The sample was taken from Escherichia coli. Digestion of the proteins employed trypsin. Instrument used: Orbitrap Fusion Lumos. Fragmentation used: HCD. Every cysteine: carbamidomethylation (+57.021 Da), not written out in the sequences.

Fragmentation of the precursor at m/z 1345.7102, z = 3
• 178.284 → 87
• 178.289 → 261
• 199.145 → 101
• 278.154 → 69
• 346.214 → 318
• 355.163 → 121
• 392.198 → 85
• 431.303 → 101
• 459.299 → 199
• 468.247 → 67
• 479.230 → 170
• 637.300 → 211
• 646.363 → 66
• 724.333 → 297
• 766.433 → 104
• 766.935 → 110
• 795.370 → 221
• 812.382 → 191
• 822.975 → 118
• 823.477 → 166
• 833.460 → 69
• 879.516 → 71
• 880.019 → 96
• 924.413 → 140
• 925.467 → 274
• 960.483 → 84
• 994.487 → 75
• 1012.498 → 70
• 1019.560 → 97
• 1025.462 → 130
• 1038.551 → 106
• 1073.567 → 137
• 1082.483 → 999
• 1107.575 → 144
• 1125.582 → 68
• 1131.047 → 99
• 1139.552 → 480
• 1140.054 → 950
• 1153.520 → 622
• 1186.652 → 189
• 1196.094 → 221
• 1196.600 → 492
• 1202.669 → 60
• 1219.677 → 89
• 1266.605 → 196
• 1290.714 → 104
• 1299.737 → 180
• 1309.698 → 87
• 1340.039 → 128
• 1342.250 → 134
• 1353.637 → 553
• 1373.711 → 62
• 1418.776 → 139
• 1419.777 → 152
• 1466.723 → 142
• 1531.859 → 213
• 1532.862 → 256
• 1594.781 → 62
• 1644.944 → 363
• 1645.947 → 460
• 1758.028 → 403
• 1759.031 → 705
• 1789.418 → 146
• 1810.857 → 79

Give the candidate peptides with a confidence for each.
VVFIPNYSVSLAQLIIPAADLSEQISLAGTEASGTSNMK
ID confidence: 0.99
Could also be: n/a

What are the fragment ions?
199.145 b2
278.154 y2
346.214 b3
355.163 int. PAAD
392.198 y3
431.303 a4
459.299 b4
468.247 int. PAADL
479.230 y4
637.300 y6
724.333 y7
795.370 y8
833.460 b7
924.413 y9
1019.560 b9
1025.462 y10
1082.483 y11
1131.047 y23-NH3^2
1139.552 y23^2
1140.054 y23^2 M+1
1153.520 y12
1196.094 y24^2
1196.600 y24^2 M+1
1219.677 b11
1266.605 y13
1290.714 b12
1340.039 p-NH3^3
1353.637 y14
1418.776 b13
1419.777 b13 M+1
1466.723 y15
1531.859 b14
1532.862 b14 M+1
1594.781 y16
1644.944 b15
1645.947 b15 M+1
1758.028 b16
1759.031 b16 M+1
1810.857 y18

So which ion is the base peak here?
m/z 1082.483 is assigned as y11, that is, the last 11 residues (GTEASGTSNMK), charge 1+.